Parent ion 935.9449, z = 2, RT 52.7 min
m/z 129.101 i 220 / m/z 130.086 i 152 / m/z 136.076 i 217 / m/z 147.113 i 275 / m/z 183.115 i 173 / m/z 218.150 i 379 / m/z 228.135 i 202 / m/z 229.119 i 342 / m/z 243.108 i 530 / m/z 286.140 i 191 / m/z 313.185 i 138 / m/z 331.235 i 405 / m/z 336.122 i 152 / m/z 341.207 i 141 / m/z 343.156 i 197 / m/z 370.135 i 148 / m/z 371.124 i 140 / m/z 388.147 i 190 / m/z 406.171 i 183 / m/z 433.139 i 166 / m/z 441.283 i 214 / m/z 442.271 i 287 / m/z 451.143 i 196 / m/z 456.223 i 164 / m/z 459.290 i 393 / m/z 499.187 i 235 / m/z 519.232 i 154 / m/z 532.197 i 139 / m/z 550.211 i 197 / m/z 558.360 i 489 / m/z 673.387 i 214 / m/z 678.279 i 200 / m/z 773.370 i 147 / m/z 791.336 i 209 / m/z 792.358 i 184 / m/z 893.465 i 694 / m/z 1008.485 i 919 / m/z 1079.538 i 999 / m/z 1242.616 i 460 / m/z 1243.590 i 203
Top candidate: IDGTNQYAN[Deamidated]GYDVQIAK 99%
Formula: C81H123N21O30; Explained intensity: 77%; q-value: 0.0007; Protein match: Amino acid ABC transporter, amino acid-binding protein/permease protein (SP_0453, A0A0H2UNP9); Location: 53-69; Organism: Streptococcus pneumoniae; Neutral mass: 1869.875 Da; Order taken from the database: I1-D2, T4-Q6, G10-Y11
Peak identities:
m/z 129.101 i 220 ann y1-H2O / m/z 130.086 i 152 ann y1-NH3 / m/z 136.076 i 217 ann Imm-Y / m/z 147.113 i 275 ann y1 / m/z 183.115 i 173 ann n/a / m/z 218.150 i 379 ann y2 / m/z 228.135 i 202 ann int(VQ) / m/z 229.119 i 342 ann b2 / m/z 243.108 i 530 ann int(NQ) / m/z 286.140 i 191 ann b3 / m/z 313.185 i 138 ann int(QIA) / m/z 331.235 i 405 ann y3 / m/z 336.122 i 152 ann int(N[Deamidated]GY) / m/z 341.207 i 141 ann n/a / m/z 343.156 i 197 ann n/a / m/z 370.135 i 148 ann n/a / m/z 371.124 i 140 ann n/a / m/z 388.147 i 190 ann int(DGTN) / m/z 406.171 i 183 ann int(NQY) / m/z 433.139 i 166 ann n/a / m/z 441.283 i 214 ann y4-H2O / m/z 442.271 i 287 ann y4-NH3 / m/z 451.143 i 196 ann int(N[Deamidated]GYD) / m/z 456.223 i 164 ann n/a / m/z 459.290 i 393 ann y4 / m/z 499.187 i 235 ann n/a / m/z 519.232 i 154 ann n/a / m/z 532.197 i 139 ann n/a / m/z 550.211 i 197 ann n/a / m/z 558.360 i 489 ann y5 / m/z 673.387 i 214 ann y6 / m/z 678.279 i 200 ann n/a / m/z 773.370 i 147 ann n/a / m/z 791.336 i 209 ann n/a / m/z 792.358 i 184 ann b7 / m/z 893.465 i 694 ann y8 / m/z 1008.485 i 919 ann y9 / m/z 1079.538 i 999 ann y10 / m/z 1242.616 i 460 ann y11 / m/z 1243.590 i 203 ann n/a

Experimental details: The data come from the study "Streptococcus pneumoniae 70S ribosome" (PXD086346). This one is from Streptococcus pneumoniae TIGR4. Digestion: trypsin. For these measurements the instrument was Q Exactive HF.